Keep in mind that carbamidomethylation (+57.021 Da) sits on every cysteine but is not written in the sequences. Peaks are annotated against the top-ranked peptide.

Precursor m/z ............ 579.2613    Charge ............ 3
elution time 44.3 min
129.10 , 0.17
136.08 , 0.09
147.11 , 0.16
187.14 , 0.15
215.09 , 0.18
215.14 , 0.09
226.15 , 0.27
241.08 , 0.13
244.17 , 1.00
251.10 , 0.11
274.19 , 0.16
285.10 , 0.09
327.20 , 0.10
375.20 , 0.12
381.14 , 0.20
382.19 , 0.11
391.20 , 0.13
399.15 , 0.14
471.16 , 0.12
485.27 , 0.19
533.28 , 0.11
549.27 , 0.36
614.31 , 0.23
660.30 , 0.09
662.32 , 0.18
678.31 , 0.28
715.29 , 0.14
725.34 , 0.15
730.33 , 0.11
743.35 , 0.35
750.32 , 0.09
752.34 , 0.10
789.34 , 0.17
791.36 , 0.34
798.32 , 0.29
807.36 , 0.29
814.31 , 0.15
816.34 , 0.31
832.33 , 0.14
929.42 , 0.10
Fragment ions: y1 +K 147.11, y2 +P 244.17, y3 +M(ox) 391.20, y5 +GT 549.27, y6 +E 678.31, y7 +E 807.36, b3 +LMH 382.19, b6 +M(ox)AD 715.29, b7 +T 816.34, b8 +I 929.42, y1-H2O 129.10, y2-H2O 226.15, y3-CH4SO 327.20, y5-CH4SO 485.27, y6-CH4SO 614.31, y6-H2O 660.30, y7-CH4SO 743.35, y7-H2O 789.34, b7-CH4SO 752.34, b7-H2O 798.32, int(TI-CO) 187.14, int(TI) 215.14, int(HM(ox)) 285.10, int(HM(ox)AD) 471.16
Peptide: LMHM(ox)ADTIEEGTM(ox)PK [95%]
Formula: C71H118N18O26S3
Monoisotopic mass: 1734.7627 Da
Share of listed intensity explained: 69%
Backbone bonds with an ion: 9 of 14
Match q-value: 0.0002
Neutral mass: 1734.762 Da

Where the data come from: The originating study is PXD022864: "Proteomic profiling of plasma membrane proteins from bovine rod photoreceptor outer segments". Species listed for the study: Bos taurus and Mus musculus. Proteins digested with trypsin/LysC on paramagnetic beads; retinal sections dissolved in SDS/Tris; C18 trap and HSS T3 column, 90 min gradient; Q Exactive HF DDA, positive mode. The sample: material: retina serial section; section number: 1. Protein digestion was performed with trypsin. Tandem mass spectra were obtained on Q Exactive HF by means of HCD fragmentation.